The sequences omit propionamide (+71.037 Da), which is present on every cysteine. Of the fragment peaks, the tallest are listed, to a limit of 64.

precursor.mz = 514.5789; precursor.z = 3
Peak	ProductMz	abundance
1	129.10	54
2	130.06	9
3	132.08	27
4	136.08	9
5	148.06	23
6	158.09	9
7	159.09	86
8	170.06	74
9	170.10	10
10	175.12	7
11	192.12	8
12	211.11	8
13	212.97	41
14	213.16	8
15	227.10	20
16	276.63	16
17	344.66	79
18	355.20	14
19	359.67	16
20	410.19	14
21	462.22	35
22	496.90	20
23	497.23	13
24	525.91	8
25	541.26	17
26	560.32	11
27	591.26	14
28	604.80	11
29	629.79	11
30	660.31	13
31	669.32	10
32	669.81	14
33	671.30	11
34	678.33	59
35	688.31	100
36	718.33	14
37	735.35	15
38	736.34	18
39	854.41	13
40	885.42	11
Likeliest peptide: WPREPSTPEKGEE [99%]
Modified residues: none | Precursor error: -0.6 ppm | Share of listed intensity explained: 58% | Order taken from the database: R3-T7, G11-E12
Interpreted peaks:
148.06  y1
159.09  imm. W
227.10  int EP
276.63  b4-NH3++
344.66  y6++
355.20  int PEK
462.22  y4
541.26  int PEKGE
591.26  y5
604.80  b10++
629.79  y11++
669.32  y12-H2O++
669.81  y12-NH3++
678.33  y12++
688.31  y6
735.35  b6-H2O
736.34  b6-NH3
854.41  b7

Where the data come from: The material is from Bos taurus. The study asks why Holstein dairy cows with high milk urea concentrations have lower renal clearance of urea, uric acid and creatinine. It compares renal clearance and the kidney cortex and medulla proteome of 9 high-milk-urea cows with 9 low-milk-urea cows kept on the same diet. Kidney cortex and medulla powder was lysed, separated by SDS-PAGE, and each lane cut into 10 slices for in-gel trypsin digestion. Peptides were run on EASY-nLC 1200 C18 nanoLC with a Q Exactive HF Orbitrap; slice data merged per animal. The sample: strain: German Holstein; material: kidney cortex and medulla; medium: total mixed ration, 15% crude protein. Protein digestion was performed with trypsin. The instrument used was Q Exactive HF.